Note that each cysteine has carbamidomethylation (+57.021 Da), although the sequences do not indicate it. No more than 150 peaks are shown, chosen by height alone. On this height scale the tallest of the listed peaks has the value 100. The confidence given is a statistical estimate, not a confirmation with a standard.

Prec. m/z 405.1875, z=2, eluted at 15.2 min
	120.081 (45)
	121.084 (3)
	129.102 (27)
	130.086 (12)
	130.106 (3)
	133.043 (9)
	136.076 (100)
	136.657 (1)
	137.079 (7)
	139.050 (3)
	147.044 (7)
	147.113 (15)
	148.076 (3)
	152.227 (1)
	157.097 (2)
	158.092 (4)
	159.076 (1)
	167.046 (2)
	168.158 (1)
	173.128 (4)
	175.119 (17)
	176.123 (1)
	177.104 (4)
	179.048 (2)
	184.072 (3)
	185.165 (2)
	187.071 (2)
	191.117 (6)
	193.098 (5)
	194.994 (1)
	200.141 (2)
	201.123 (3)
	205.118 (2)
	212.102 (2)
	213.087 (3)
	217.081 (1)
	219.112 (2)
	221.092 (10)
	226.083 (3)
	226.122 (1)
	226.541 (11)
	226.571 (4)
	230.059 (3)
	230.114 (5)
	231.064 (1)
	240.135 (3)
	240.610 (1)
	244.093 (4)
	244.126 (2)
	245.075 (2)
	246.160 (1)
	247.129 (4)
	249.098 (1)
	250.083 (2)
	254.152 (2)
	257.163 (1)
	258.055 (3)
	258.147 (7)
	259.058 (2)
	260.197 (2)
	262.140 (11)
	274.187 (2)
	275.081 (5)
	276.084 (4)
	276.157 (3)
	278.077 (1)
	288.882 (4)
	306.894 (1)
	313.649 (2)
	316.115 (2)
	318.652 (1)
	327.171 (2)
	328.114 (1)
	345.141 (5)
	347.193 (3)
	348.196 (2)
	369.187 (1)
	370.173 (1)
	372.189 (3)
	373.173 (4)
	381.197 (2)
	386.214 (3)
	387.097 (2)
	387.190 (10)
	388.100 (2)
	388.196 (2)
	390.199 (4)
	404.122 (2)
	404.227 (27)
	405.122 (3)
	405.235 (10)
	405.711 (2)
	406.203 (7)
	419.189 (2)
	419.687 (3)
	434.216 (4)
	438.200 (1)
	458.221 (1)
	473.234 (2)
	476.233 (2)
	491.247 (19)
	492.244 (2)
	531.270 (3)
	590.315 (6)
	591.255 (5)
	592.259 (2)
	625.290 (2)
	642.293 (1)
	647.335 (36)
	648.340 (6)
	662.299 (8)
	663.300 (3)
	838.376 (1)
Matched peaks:
y1 147.11
y2 276.16
y3 347.19
y4 476.23
y5 591.26
y6 662.30
b2 219.11
y1-H2O 129.10
y1-NH3 130.09
y2-H2O 258.15
y4-H2O 458.22
a2 191.12
internal ADE 316.12
F immonium 120.08
F immonium isotope 121.08
y1-H2O isotope 130.11
y5 isotope 592.26
y6 isotope 663.30
Putative peptide: FADEAEK
Estimated confidence: 90%
Mods: none | Precursor error: +0.2 ppm | Explained intensity: 24% | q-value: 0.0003 | Protein: Rubrerythrin (CBS1_00155, A0ABX5QPG5) | Position in protein: 26-32 | Measured neutral mass: 808.360 Da | Stretches of unproven order: none

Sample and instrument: Organism(s): Fervidobacterium changbaicum. Recorded for this sample: strain: CBS-1; genome: CP026721. The digest was prepared with trypsin. MS/MS acquired on Orbitrap Exploris 480.